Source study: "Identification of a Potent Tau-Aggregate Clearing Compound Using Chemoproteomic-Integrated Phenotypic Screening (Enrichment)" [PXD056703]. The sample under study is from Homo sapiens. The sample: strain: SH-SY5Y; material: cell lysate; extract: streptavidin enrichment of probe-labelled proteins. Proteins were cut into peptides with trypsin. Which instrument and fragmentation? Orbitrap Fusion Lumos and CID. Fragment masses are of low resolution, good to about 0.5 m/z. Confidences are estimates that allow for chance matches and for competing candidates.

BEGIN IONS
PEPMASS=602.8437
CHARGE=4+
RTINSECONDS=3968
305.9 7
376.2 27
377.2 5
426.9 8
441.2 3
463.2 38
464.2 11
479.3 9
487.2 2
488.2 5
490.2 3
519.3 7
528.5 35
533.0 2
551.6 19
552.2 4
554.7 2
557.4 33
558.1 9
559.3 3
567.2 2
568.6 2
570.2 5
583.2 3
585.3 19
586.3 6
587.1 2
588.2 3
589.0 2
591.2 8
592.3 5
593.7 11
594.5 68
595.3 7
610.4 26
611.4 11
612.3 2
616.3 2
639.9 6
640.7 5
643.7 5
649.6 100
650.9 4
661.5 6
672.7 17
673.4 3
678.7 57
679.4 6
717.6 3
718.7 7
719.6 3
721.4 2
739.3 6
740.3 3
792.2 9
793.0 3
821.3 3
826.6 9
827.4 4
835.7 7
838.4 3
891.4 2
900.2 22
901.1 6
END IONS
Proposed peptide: K(+229.16)K(+229.16)HPDASVNFSEFSK(+229.16) (weak) / (+229.16)-KK(+229.16)HPDASVNFSEFSK(+229.16) (weak)
From protein: High mobility group protein B1 (HMGB1, P09429)
Taxon: Homo sapiens
Neutral mass: 2407.346 Da
Ion assignments for the first candidate: 376.2 [y1], 377.2 [y1 isotope], 463.2 [y2], 464.2 [y2 isotope], 479.3 [b9+++], 528.5 [b10+++], 557.4 [b11+++], 593.7 [y8++], 610.4 [y3], 611.4 [y3 isotope], 649.6 [b13+++], 672.7 [y10++ or b14-H2O+++], 678.7 [b14+++], 739.3 [y4], 740.3 [y4 isotope], 792.2 [b10++], 826.6 [b11-H2O++ or y5], 900.2 [b12++]